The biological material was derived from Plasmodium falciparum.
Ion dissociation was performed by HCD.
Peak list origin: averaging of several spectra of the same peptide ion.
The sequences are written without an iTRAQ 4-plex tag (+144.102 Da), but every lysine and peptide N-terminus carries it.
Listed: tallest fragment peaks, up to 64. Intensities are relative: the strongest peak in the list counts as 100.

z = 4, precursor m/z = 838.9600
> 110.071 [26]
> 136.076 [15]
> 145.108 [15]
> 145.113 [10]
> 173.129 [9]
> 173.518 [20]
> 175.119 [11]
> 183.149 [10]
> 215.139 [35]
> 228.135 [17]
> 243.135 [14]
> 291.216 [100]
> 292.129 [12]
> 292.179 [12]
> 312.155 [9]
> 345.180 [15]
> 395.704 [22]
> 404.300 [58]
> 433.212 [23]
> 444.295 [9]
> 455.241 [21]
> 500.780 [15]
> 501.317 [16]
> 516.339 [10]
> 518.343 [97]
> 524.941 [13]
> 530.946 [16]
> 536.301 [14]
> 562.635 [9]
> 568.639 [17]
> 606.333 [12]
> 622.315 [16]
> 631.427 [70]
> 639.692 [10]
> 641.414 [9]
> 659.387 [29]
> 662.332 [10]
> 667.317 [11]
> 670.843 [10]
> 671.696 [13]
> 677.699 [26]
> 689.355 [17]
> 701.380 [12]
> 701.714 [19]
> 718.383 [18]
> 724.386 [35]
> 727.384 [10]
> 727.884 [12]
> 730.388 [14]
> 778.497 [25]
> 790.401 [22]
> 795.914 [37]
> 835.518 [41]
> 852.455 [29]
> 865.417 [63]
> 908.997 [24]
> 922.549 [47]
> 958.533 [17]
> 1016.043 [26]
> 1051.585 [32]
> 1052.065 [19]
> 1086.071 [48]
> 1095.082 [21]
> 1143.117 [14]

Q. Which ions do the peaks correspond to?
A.
- y1 +K, 291.216
- y2 +I, 404.300
- y3 +N, 518.343
- y4 +L, 631.427
- y5 +F, 778.497
- y6 +G, 835.518
- y7 +S, 922.549
- y8 +E, 1051.585
- b1 +F, 292.179
- b2 +Y, 455.241
- b4 +PH, 689.355
- b4++, 345.180
- b5 +T, 790.401
- b5++, 395.704
- b9++, 622.315
- b10++ +P, 670.843
- b11++ +I, 727.384
- b12++ +H, 795.914
- b12+++, 530.946
- b13++ +L, 852.455
- b13+++, 568.639
- b14++ +L, 908.997
- b14+++, 606.333
- b15++ +V, 958.533
- b16++ +D, 1016.043
- b16+++, 677.699
- b17+++ +A, 701.380
- b18++ +S, 1095.082
- b18+++, 730.388
- y3-NH3, 501.317
- b10-NH3++, 662.332
- b11-H2O++, 718.383
- b18-H2O++, 1086.071
- b19-NH3++, 1143.117
- int LE-CO, 215.139
- int LN, 228.135
- int LE, 243.135
- int SGF, 292.129
- immonium H, 110.071
- immonium Y, 136.076
- tag ion, 145.108
- b17+++ isotope, 701.714
- b11++ isotope, 727.884

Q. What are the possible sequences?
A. FYPHTPLNEPIHLLVDASLESGFLNIK
Est. probability: 0.99

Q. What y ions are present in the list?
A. y1, y2, y3, y4, y5, y6, y7 and y8.